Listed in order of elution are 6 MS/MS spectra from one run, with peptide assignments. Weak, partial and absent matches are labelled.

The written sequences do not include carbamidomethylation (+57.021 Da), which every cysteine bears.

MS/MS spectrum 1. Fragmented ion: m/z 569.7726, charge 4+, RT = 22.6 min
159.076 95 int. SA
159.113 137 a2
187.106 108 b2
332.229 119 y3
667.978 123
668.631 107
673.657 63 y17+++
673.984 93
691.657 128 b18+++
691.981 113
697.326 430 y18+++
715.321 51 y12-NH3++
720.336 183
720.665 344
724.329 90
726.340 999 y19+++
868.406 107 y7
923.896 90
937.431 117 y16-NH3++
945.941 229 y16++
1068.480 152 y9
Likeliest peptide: VSAQNSDKSYKAEYEEDKGK
Estimated confidence: 90%
Measured neutral mass: 2275.061 Da | Residues whose order the peaks leave open: N5-K11, A12-E13, Y14-D17, G19-K20

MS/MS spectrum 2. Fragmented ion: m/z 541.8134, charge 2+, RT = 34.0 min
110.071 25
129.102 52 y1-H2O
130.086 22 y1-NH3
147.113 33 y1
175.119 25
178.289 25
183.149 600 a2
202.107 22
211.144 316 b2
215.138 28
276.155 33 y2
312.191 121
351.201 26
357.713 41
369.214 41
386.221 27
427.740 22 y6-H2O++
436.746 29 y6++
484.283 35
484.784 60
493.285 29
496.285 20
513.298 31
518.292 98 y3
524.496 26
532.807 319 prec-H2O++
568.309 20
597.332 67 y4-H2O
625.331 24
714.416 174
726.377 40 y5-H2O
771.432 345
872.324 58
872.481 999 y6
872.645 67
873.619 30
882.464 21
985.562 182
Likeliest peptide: IPKEPK[+114.0429]EK
Estimated confidence: 75%
Competing matches: PIKEPK[+114.0429]EK, probability 15%
The peaks leave doubt about the order of one residue pair.
Measured neutral mass: 1081.612 Da

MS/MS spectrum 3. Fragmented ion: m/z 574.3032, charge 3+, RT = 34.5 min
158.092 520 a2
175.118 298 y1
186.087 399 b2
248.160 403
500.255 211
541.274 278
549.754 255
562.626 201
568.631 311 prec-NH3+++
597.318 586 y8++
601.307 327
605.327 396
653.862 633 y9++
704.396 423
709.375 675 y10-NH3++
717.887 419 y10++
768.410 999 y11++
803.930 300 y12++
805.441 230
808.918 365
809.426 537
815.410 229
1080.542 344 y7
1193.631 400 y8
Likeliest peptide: NATQILNEK[+114.0429]EYKR
Estimated confidence: 70%
Competing matches: NATQILNEKEYK[+114.0429]R, probability 30%
The doubt is over which residue is modified.
Measured neutral mass: 1719.888 Da

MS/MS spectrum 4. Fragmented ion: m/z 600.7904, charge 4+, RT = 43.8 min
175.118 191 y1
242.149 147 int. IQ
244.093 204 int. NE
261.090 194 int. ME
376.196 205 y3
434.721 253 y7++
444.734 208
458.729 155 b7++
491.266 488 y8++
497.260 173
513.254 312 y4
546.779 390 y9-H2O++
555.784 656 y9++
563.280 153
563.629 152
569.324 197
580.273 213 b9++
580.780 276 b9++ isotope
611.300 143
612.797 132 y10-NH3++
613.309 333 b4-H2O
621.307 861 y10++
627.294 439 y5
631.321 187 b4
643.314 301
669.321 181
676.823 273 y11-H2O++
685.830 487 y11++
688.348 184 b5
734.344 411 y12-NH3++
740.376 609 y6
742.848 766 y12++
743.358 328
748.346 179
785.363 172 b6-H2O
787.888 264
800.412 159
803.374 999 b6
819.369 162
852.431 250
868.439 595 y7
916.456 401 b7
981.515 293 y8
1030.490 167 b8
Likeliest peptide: KK[+114.0429]MEGDLNEMEIQLNHSNR
Estimated confidence: 75%
Competing matches: K[+114.0429]KMEGDLNEMEIQLNHSNR, probability 25%
The doubt is over which residue is modified.
Measured neutral mass: 2399.132 Da

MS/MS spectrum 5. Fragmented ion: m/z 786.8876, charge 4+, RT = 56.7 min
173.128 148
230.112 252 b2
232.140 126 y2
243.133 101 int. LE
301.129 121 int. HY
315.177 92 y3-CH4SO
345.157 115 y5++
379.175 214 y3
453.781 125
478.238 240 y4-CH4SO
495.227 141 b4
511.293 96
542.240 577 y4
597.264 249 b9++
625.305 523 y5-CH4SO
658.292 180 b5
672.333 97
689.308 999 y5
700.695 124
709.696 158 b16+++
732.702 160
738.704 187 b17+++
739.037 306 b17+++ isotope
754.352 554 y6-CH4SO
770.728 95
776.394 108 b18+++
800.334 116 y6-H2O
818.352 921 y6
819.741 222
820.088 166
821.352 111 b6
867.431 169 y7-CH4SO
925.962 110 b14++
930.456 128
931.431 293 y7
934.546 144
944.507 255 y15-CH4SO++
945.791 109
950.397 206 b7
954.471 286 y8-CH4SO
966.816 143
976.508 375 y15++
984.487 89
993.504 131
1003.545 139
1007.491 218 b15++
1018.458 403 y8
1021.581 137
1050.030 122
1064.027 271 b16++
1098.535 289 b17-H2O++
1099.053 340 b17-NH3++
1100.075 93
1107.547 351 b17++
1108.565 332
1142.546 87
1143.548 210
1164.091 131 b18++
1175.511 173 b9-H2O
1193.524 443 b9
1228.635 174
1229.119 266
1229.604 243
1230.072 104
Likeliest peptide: TQQHYYEKDPKRIYYLSLEFYM[+15.9949]GR
Estimated confidence: 99%
Measured neutral mass: 3143.521 Da | Residues whose order the peaks leave open: T1-Q2, Q3-H4, K8-D9, P10-Y14, G23-R24

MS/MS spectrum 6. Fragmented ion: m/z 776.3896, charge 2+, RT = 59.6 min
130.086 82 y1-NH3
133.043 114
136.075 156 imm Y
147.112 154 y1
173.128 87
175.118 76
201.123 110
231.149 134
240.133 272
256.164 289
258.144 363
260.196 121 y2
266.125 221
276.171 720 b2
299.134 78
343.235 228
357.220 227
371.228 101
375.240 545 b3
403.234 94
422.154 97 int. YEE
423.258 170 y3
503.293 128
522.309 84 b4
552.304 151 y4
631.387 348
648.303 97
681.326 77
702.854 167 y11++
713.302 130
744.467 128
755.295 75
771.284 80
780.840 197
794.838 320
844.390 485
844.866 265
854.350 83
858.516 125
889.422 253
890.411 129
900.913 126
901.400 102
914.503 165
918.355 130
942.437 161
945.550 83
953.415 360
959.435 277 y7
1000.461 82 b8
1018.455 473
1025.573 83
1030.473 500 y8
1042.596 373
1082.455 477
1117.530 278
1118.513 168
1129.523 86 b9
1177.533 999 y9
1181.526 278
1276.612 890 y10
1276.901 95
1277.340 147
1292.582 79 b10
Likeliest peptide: FKVFADYEEYIK
Estimated confidence: 99%
Measured neutral mass: 1550.765 Da | Residues whose order the peaks leave open: D6-E8
Probable second peptide in the scan: ISGLVEGTM[+15.9949]YYFR, charge 2, m/z 776.38; its peaks: y1 175.118, b2 201.123, b3 258.144, b4 371.228, y7 953.415, y8 1082.455, y9 1181.526

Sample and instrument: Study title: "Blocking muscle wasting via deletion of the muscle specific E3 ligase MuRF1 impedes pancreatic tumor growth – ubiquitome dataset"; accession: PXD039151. The sample is from Mus musculus. Protease used: trypsin. The fragmentation method was HCD, and the measurements were made on Orbitrap Fusion Lumos.